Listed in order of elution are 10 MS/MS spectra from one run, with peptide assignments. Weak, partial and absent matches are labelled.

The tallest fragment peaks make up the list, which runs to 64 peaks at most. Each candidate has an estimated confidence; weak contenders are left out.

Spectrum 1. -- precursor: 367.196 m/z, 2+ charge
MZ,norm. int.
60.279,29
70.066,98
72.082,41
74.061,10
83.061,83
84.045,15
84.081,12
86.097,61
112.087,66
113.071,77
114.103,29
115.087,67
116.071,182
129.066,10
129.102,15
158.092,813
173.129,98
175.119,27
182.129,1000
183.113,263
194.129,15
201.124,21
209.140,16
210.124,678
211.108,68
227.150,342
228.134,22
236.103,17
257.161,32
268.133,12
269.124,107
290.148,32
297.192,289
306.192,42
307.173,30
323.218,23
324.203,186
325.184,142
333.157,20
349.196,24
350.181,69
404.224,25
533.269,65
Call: unidentified

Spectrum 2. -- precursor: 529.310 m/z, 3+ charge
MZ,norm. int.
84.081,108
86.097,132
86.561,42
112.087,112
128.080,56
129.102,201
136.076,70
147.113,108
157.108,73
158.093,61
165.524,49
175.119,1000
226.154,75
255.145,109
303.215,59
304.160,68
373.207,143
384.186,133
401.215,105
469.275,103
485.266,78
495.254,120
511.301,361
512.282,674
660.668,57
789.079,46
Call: not identified

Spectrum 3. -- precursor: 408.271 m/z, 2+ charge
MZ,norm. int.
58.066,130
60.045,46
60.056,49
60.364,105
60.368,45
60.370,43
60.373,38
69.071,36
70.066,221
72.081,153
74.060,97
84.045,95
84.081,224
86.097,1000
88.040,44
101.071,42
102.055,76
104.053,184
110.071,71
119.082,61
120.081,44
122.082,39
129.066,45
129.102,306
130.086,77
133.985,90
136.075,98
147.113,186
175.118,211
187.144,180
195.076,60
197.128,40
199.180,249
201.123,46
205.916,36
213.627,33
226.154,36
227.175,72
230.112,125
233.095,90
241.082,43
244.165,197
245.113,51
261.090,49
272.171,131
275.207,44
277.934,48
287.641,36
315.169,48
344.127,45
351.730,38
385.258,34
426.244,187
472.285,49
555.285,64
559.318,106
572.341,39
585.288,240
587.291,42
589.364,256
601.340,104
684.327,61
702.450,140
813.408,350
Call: unassigned

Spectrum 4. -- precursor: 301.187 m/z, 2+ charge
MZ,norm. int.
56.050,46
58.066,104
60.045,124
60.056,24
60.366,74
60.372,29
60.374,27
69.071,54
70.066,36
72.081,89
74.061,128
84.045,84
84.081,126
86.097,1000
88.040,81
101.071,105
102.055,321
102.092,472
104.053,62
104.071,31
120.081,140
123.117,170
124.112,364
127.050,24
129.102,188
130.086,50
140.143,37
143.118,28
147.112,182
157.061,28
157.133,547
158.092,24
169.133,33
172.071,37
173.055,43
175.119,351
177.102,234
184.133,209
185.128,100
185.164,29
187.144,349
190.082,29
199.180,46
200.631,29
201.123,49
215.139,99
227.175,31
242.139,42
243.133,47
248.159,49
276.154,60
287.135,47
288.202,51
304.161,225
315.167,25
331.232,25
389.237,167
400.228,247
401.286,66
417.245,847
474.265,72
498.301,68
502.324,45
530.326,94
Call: unidentified

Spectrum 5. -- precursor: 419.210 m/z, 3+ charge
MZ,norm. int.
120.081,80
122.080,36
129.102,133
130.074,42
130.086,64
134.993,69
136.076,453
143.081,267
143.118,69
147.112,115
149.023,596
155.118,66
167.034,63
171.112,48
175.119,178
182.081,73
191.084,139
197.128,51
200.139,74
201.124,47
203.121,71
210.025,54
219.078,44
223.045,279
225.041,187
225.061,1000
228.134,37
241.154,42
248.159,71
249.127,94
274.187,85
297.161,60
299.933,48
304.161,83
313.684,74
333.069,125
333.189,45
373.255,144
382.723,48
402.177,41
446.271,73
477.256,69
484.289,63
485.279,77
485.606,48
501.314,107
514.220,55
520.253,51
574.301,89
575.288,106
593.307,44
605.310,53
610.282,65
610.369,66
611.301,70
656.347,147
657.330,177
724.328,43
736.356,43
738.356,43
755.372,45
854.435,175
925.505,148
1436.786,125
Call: no confident match

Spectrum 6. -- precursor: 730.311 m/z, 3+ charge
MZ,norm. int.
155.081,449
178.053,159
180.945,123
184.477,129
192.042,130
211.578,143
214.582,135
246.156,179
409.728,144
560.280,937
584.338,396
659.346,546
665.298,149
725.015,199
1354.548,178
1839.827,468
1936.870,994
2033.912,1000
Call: not identified

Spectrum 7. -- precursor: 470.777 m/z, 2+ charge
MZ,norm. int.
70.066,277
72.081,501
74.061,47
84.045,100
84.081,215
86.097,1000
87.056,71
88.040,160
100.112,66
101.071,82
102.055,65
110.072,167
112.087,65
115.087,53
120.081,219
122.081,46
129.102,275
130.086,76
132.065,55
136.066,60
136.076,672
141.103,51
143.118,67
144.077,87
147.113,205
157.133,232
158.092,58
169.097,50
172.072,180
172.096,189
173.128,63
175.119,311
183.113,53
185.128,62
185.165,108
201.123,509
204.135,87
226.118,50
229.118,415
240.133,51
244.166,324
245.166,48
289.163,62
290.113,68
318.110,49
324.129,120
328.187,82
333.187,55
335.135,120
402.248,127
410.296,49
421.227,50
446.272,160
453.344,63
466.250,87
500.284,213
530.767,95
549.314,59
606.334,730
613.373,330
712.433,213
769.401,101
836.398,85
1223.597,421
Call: DLVIGAGAPK
Assignment confidence: 0.80
Competing matches: something unlisted (0.20)
Fragment ions: 147.113 (y1), 244.166 (y2), 500.284 (y6), 613.373 (y7), 712.433 (y8), 229.118 (b2), 328.187 (b3), 129.102 (y1-H2O), 130.086 (y1-NH3), 88.040 (a1), 201.123 (a2), 226.118 (int. GAP), 70.066 (Imm-P), 72.081 (Imm-V), 84.081 (Imm-K-NH3), 86.097 (Imm-L/I), 245.166 (y2 iso1)

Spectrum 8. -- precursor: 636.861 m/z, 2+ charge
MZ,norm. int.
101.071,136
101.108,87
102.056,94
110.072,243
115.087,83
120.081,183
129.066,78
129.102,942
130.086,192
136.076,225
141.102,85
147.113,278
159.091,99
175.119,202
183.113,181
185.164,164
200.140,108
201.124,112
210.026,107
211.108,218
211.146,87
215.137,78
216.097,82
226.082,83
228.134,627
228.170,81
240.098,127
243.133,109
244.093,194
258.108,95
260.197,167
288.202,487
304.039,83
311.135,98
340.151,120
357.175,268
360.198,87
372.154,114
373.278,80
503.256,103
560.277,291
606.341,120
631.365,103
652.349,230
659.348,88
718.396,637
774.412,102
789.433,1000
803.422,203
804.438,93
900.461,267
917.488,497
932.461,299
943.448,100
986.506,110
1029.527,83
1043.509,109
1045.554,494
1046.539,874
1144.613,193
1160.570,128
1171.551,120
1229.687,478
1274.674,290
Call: KVIEAESLDLR
Assignment confidence: 0.95
Stretches of unproven order: A5-D9
Fragment ions: 175.119 (y1), 288.202 (y2), 803.422 (y7), 932.461 (y8), 1045.554 (y9), 1144.613 (y10), 228.170 (b2), 211.146 (b2-NH3), 101.108 (a1), 102.056 (Imm-E)

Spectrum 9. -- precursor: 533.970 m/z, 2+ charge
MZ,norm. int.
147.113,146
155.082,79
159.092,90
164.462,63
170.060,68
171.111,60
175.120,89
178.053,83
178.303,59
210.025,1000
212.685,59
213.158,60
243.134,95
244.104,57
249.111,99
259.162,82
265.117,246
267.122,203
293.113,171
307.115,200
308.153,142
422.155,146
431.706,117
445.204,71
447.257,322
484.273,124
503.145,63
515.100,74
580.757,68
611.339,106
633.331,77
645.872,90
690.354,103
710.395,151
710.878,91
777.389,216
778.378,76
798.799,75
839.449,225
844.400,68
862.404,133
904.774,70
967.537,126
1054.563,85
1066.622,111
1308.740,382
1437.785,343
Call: not identified

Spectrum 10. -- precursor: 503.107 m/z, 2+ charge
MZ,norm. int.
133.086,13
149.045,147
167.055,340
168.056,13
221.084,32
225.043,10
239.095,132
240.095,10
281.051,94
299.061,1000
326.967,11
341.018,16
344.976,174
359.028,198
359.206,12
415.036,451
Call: no peptide assigned

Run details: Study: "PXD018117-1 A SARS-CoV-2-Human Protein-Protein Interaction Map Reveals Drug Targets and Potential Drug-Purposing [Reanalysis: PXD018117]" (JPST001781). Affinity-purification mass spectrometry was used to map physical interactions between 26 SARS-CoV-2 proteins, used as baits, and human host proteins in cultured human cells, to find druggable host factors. The digest was prepared with trypsin. Spectrometer: Q Exactive Plus.